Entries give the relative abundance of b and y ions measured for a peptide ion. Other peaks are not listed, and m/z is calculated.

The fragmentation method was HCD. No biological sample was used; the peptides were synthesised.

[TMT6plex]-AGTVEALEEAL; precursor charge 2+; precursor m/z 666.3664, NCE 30
132.102 / 10 "y1"
203.139 / 13 "y2"
332.182 / 2 "y3"
459.276 / 3 "b3"
558.345 / 12 "b4"
687.387 / 38 "b5"
758.425 / 100 "b6"
871.509 / 45 "b7"
1000.551 / 23 "b8"
1129.594 / 11 "b9"
1200.631 / 2 "b10"

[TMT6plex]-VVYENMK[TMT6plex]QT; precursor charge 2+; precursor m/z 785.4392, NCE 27
329.239 / 50 "b1"
428.307 / 41 "b2"
591.370 / 18 "b3"
605.382 / 14 "y3"
661.881 / 54 "b7(2+)"
720.413 / 25 "b4"
725.910 / 100 "b8(2+)"
736.422 / 12 "y4"
834.456 / 22 "b5"
850.465 / 30 "y5"
965.496 / 10 "b6"
979.508 / 22 "y6"
1142.571 / 57 "y7"
1241.640 / 79 "y8"
1322.754 / 4 "b7"

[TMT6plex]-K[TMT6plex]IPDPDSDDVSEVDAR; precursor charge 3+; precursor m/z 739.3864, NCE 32
175.119 / 3 "y1"
246.156 / 28 "y2"
294.218 / 3 "b1(2+)"
350.760 / 8 "b2(2+)"
456.800 / 100 "b4(2+)"
460.251 / 2 "y4"
562.839 / 9 "b6(2+)"
587.428 / 2 "b1"
652.784 / 1 "y12(2+)"
663.869 / 4 "b8(2+)"
676.326 / 2 "y6"
700.512 / 3 "b2"
721.382 / 10 "b9(2+)"
770.917 / 4 "b10(2+)"
775.394 / 5 "y7"
814.433 / 2 "b11(2+)"
878.954 / 3 "b12(2+)"
890.421 / 3 "y8"
912.592 / 3 "b4"
986.002 / 10 "b14(2+)"
1092.480 / 5 "y10"
1304.560 / 22 "y12"
1516.640 / 2 "y14"

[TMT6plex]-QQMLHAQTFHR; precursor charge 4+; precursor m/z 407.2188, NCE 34
120.081 / 25 "imm(F)"
156.593 / 3 "y2(2+)"
175.119 / 45 "y1"
230.127 / 3 "y3(2+)"
299.488 / 4 "y7(3+)"
312.178 / 30 "y2"
358.229 / 100 "b1"
380.198 / 4 "y6(2+)"
434.239 / 14 "b5(2+)"
448.728 / 25 "y7(2+)"
459.246 / 12 "y3"
469.758 / 12 "b6(2+)"
486.287 / 35 "b2"
505.270 / 4 "y8(2+)"
533.787 / 8 "b7(2+)"
560.294 / 9 "y4"
584.311 / 3 "b8(2+)"
688.353 / 9 "y5"
730.412 / 9 "b4"
759.390 / 16 "y6"
896.449 / 1 "y7"

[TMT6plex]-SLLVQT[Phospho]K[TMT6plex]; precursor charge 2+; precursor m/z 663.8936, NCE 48
317.202 / 100 "b1"
376.276 / 60 "y1"
430.286 / 99 "b2"
543.370 / 78 "b3"
642.439 / 16 "b4"
770.497 / 5 "b5"

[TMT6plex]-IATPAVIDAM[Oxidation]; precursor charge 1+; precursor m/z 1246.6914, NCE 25
166.053 / 2 "y1"
237.090 / 2 "y2"
343.254 / 27 "b1"
352.117 / 3 "y3"
414.291 / 32 "b2"
465.201 / 6 "y4"
515.339 / 100 "b3"
564.270 / 3 "y5"
683.429 / 26 "b5"
732.360 / 29 "y7"
782.497 / 54 "b6"
833.407 / 4 "y8"
895.581 / 29 "b7"
904.444 / 2 "y9"
1010.608 / 25 "b8"
1081.646 / 7 "b9"

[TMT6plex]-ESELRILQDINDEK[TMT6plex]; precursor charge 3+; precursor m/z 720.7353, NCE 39
253.163 / 11 "y2(2+)"
359.213 / 20 "b1"
376.276 / 39 "y1"
422.740 / 24 "b5(2+)"
446.245 / 9 "b2"
479.282 / 4 "b6(2+)"
505.318 / 70 "y2"
535.824 / 7 "b7(2+)"
575.287 / 46 "b3"
599.853 / 9 "b8(2+)"
620.345 / 17 "y3"
657.367 / 100 "b9(2+)"
658.867 / 2 "y9(2+)"
688.371 / 11 "b4"
713.909 / 7 "b10(2+)"
734.388 / 30 "y4"
770.930 / 7 "b11(2+)"
793.459 / 24 "y11(2+)"
828.444 / 50 "b12(2+)"
844.473 / 2 "b5"
847.472 / 33 "y5"
892.965 / 7 "b13(2+)"
901.497 / 9 "y13(2+)"
962.499 / 11 "y6"
1090.558 / 4 "y7"
1203.642 / 2 "y8"
1313.726 / 4 "b9"
1316.726 / 2 "y9"

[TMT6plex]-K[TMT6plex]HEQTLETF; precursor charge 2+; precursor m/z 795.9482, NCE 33
166.086 / 4 "y1"
267.134 / 6 "y2"
491.298 / 32 "b4(2+)"
541.822 / 54 "b5(2+)"
587.428 / 9 "b1"
598.364 / 42 "b6(2+)"
662.885 / 100 "b7(2+)"
713.409 / 26 "b8(2+)"
724.487 / 5 "b2"
853.530 / 5 "b3"
981.588 / 2 "b4"
1004.468 / 2 "y8"
1082.636 / 2 "b5"
1324.763 / 2 "b7"

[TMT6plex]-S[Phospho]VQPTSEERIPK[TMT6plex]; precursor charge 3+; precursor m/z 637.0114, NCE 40
237.168 / 8 "y2(2+)"
371.760 / 19 "y4(2+)"
376.276 / 27 "y1"
397.169 / 12 "b1"
436.282 / 41 "y5(2+)"
473.328 / 100 "y2"
496.237 / 2 "b2"
500.803 / 2 "y6(2+)"
586.413 / 14 "y3"
594.843 / 3 "y8(2+)"
624.296 / 16 "b3"
643.369 / 35 "y9(2+)"
707.399 / 7 "y10(2+)"
756.933 / 7 "y11(2+)"
871.556 / 2 "y5"
1285.731 / 10 "y9"